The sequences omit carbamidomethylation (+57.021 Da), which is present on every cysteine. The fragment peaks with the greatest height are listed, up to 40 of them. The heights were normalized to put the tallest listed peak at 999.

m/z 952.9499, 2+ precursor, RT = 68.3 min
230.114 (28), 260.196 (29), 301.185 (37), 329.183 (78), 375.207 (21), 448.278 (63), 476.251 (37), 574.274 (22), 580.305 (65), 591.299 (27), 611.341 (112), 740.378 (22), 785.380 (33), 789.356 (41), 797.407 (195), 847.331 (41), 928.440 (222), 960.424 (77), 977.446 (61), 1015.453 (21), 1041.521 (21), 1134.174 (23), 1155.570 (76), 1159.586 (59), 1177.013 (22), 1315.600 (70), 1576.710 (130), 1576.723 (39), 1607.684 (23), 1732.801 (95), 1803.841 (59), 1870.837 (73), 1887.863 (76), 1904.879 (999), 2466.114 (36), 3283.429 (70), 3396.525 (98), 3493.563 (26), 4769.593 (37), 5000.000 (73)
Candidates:
#1 TAGVFNCNIMGEYSTLK	near certain
Modifications: only the fixed ones | Share of listed intensity explained: 73% | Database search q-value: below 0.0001 | Observed mass: 1903.885 Da
Ions assigned: 260.20: y2, 448.28: y4, 611.34: y5, 740.38: y6, 797.41: y7, 928.44: y8, 1041.52: y9, 1155.57: y10, 1315.60: y11, 1576.71: y13, 1732.80: y15, 1803.84: y16, 230.11: b3, 329.18: b4, 476.25: b5, 977.45: b9, 847.33: b8-17, 960.42: b9-17, 301.19: a4, 1904.88: p

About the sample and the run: In terms of species, the sample is from Adineta vaga. The sample: material: whole animal soluble protein extract. Peptides were produced with trypsin as the protease. The data come from timsTOF Pro.